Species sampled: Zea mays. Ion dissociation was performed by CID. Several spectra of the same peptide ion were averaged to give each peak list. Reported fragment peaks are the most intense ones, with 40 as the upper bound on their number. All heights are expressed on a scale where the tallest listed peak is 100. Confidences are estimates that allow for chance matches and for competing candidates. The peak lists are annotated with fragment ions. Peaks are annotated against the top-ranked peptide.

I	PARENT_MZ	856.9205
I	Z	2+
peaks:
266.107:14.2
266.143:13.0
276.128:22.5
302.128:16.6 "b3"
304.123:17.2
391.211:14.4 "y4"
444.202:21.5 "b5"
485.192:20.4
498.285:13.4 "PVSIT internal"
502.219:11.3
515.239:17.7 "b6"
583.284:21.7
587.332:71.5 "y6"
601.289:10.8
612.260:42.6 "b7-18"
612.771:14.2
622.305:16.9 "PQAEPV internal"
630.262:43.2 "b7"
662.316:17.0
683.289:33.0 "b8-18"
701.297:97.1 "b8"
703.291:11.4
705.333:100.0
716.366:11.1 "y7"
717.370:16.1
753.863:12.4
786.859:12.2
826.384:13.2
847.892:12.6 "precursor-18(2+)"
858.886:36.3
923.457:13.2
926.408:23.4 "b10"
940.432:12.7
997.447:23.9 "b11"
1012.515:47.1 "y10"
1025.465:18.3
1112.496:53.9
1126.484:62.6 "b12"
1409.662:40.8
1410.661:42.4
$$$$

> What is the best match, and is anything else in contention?
ETAAAADAPQAEPVSITA, 0.98

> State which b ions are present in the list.
b3, b5, b6, b7, b8, b10, b11 and b12.

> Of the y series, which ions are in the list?
y4, y6, y7 and y10.